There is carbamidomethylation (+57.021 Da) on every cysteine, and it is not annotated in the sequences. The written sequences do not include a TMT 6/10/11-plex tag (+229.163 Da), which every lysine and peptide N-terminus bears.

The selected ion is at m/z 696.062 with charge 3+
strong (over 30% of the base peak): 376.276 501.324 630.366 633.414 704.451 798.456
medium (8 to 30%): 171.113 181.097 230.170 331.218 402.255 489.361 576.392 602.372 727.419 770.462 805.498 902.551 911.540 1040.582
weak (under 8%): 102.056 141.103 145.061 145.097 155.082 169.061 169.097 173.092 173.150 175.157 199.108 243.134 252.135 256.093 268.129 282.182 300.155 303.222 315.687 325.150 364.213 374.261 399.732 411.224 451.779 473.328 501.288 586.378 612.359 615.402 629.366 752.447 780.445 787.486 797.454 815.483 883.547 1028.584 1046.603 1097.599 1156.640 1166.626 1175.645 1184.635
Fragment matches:
630.366  b4
798.456  b6
633.414  y4
376.276  y1
704.451  y5
501.324  b3
402.255  b2
902.551  y7
230.170  intact tag
489.361  y2
805.498  y6
576.392  y3
770.462  a6
911.540  b7
171.113  internal AV
727.419  b5
181.097  internal PT-H2O
331.218  b1
602.372  a4
1040.582  b8
169.097  internal PA
243.134  internal LE
199.108  internal PT
473.328  a3
1097.599  b9
1184.635  b10
780.445  b6-H2O
102.056  imm(E)
141.103  internal PA-CO
411.224  internal EPAL
1046.603  y9
1166.626  b10-H2O
883.547  a7
787.486  y6-H2O
1156.640  a10
374.261  a2
615.402  y4-H2O
155.082  internal TA-H2O
451.779  y7²⁺
282.182  internal PAL
145.061  internal GS
303.222  a1
1175.645  y10
145.097  internal TA-CO
173.092  internal TA
300.155  internal AVE
612.359  b4-H2O
ID: TAVEPALEGSPTAGSLK
P(correct): 99%
Alternative assignments: none
Modified residues: only the fixed ones
Theoretical neutral mass: 2085.1723 Da
Intensity explained: 94%
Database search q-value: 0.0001
Protein match: Apolipoprotein A-II (apoa2, B3DFP9)
Protein's organism: Danio rerio

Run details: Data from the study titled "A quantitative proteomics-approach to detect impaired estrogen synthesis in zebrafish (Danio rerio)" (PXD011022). Organism(s): Danio rerio. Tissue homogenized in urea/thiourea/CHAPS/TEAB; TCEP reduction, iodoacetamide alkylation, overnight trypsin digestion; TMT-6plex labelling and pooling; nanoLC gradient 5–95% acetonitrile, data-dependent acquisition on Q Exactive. Conditions of this sample: material: liver; time: 21 days exposure. Peptides were generated by digestion with trypsin. Which instrument? Q Exactive.